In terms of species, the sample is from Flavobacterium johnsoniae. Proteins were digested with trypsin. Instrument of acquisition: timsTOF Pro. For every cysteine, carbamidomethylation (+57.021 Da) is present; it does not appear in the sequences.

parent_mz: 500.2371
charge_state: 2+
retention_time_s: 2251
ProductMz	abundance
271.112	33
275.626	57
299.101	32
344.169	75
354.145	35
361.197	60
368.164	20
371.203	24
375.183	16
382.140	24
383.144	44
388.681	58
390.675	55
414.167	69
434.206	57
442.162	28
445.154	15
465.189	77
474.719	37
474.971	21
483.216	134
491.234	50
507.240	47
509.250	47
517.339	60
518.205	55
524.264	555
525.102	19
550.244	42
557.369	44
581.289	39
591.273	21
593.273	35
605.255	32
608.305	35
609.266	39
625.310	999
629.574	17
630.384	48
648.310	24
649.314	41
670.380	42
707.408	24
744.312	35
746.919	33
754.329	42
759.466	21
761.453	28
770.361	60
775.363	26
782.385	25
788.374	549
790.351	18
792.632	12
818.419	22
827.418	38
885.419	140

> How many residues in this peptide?
Number of residues: 7.

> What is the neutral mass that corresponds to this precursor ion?
Take the m/z, subtract 1.00728, multiply what remains by 2, and you get 998.460 Da.

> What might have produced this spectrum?
NPYTYWR (99%)

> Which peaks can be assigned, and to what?
344.17 (y2-NH3), 361.20 (y2), 434.21 (y6-H2O 2+), 491.23 (parent-H2O 2+), 507.24 (y3-NH3), 524.26 (y3), 625.31 (y4), 770.36 (y5-H2O), 788.37 (y5), 885.42 (y6)